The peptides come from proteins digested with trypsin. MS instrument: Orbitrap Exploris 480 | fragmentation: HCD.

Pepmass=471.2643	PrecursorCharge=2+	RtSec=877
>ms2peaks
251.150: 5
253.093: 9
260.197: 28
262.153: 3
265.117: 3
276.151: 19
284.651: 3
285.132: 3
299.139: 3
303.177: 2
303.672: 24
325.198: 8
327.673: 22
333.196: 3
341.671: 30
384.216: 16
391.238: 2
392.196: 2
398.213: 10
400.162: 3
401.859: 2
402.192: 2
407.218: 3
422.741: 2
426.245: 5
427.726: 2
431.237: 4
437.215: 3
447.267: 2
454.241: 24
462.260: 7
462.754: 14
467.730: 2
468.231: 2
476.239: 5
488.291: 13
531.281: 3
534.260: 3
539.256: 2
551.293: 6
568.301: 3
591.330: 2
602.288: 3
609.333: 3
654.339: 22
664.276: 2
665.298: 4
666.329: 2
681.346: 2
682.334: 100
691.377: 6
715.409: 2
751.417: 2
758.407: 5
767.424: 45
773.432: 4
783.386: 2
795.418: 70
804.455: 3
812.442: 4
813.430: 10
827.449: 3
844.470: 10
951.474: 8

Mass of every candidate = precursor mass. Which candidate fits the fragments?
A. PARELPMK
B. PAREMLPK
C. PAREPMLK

C fits best.

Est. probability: 99%
Assigned peaks: {"260.197": "y2", "276.151": "b5++", "325.198": "b3", "341.671": "b6++", "391.238": "y3", "398.213": "b7++", "422.741": "y7++", "426.245": "a4", "437.215": "b4-NH3", "454.241": "b4", "462.260": "precursor-H2O++", "462.754": "precursor-NH3++", "488.291": "y4", "551.293": "b5", "654.339": "a6", "682.334": "b6", "767.424": "a7", "773.432": "y6", "795.418": "b7", "827.449": "y7-NH3", "844.470": "y7"}